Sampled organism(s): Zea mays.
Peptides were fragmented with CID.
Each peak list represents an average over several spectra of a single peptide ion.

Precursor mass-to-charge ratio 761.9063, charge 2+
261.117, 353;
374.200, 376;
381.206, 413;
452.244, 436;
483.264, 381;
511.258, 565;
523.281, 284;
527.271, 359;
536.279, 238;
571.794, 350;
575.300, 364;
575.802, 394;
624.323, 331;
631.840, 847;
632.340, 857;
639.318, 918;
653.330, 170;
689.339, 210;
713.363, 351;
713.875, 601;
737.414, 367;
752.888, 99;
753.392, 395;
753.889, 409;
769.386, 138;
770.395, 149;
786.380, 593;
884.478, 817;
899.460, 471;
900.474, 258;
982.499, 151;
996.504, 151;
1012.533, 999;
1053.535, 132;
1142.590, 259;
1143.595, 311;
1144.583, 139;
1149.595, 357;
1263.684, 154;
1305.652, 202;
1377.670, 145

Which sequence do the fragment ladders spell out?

Converting the precursor at m/z 761.9063 (2+) to neutral mass gives 1521.798 Da.

y ladder (C-terminus first), start = water + proton (19.018):
y? 381.206: +362.188 = an open gap
y? 452.244: +71.038 = A
y? 523.281: +71.037 = A
y? 624.323: +101.042 = T
y? 737.414: +113.091 = L/I
y? 884.478: +147.064 = F
y? 1012.533: +128.055 = Q
y? 1149.595: +137.062 = H
Difference between MH+ and the last y ion: 373.21 = an open gap

Here is the b series, read from the N-terminus and starting from a proton (1.007):
b2 261.117: +260.110 = a gap (could be L/I + M(+15.99), or P + Y, in either order)
b3 374.200: +113.083 = L/I
b4 511.258: +137.058 = H
b5 639.318: +128.060 = Q
b6 786.380: +147.062 = F
b7 899.460: +113.080 = L/I
b? 1142.590: +243.130 = a gap (could be D + K, or R + S, in either order)
b? 1305.652: +163.062 = Y
Last b -> MH+ - H2O (whole peptide): 199.14 = a gap (could be A + K, in either order)

What the steps support is <gap 260.110>LHQFLTAAY<gap 199.14>; they leave the rest open. Leu and Ile weigh the same, so both are written L.

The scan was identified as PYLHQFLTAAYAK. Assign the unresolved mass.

260.110 Da is PY, whose residues add up to 260.116.
199.14 Da is AK, whose residues add up to 199.132.
Peptide mass: 1521.798 Da (calculated).

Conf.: 0.99
Fragment assignments: 261.117 (b2) | 374.200 (b3) | 381.206 (y3) | 452.244 (y4) | 483.264 (a4) | 511.258 (b4) | 523.281 (y5) | 527.271 (b9-H2O++) | 536.279 (b9++) | 571.794 (b10++) | 575.300 (y10++) | 575.802 (y10++ isotope) | 624.323 (y6) | 631.840 (y11++) | 632.340 (y11++ isotope) | 639.318 (b5) | 653.330 (b11++) | 713.363 (y12++) | 713.875 (y12++ isotope) | 737.414 (y7) | 752.888 (parent-H2O++) | 753.392 (parent-NH3++) | 753.889 (parent-NH3++ isotope) | 786.380 (b6) | 884.478 (y8) | 899.460 (b7) | 900.474 (b7 isotope) | 982.499 (b8-H2O) | 1012.533 (y9) | 1053.535 (b9-H2O) | 1142.590 (b10) | 1143.595 (b10 isotope) | 1144.583 (b10 2nd isotope) | 1149.595 (y10) | 1305.652 (b11)